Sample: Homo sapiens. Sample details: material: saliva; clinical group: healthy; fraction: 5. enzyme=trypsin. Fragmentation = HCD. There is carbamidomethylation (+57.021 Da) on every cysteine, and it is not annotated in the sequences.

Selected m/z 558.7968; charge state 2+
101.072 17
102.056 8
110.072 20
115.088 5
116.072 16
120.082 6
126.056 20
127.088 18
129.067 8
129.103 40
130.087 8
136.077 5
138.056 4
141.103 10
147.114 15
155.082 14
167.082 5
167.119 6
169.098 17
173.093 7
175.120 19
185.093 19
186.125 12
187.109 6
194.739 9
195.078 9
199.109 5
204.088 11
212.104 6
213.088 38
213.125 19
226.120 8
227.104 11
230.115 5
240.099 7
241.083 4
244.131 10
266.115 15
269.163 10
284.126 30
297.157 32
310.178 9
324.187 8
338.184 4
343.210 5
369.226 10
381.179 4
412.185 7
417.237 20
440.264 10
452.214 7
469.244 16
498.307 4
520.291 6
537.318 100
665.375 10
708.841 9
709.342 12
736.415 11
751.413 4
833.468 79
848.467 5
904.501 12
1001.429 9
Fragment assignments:
175.120  y1
343.210  y3
440.264  y4
537.318  y5
269.163  y5²⁺
665.375  y6
736.415  y7
833.468  y8
417.237  y8²⁺
904.501  y9
213.088  b2
284.126  b3
381.179  b4
452.214  b5
520.291  y5-NH3
195.078  b2-H2O
266.115  b3-H2O
185.093  a2
141.103  int(PA-CO)
169.098  int(PA)
226.120  int(QP)
297.157  int(PAQ)
101.072  imm Q
Peptide candidates:
- DPAPAQPPPAR | 99%
Formula: C49H77N15O15 | Backbone bonds with an ion: 8 of 10 | Neutral mass: 1115.579 Da